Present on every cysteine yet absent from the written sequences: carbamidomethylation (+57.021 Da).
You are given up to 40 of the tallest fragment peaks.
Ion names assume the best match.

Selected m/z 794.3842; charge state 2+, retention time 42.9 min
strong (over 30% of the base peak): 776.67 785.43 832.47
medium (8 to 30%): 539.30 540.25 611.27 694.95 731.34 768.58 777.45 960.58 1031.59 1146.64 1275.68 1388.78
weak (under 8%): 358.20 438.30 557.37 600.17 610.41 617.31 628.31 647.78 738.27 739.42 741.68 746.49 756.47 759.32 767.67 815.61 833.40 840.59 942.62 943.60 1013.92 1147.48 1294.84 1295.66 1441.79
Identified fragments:
539.30,b5-18
557.37,b5
610.41,b6-18
611.27,b6-17
617.31,y5
628.31,b6
694.95,y12(2+)
731.34,y6
756.47,b7
785.43,parent-18(2+)
815.61,y7-17
832.47,y7
833.40,y7 M+1
840.59,b8-17
942.62,y8-18
960.58,y8
1031.59,y9
1146.64,y10
1147.48,y10 M+1
1275.68,y11
1294.84,b12-18
1295.66,b12-17
1388.78,y12
Match: QALEDAQTNNNLEK (0.99)
Mods: none; Molecular formula: C64H106N20O27; Error: +0.1 ppm; Intensity explained: 68%; Bonds covered: 8 of 13; Protein: Chaperone protein ClpB (clpB, Q99VB5); Location: 483-496; Taxon: Staphylococcus aureus; Precursor neutral mass: 1586.754 Da

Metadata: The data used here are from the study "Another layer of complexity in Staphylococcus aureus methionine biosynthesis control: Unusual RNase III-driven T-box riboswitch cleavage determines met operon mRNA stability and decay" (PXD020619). The biological source of the sample is Staphylococcus aureus subsp. aureus str. Newman. Protease for the digest: trypsin. These are CID spectra. MS2 resolution: low (0.5 m/z tolerance).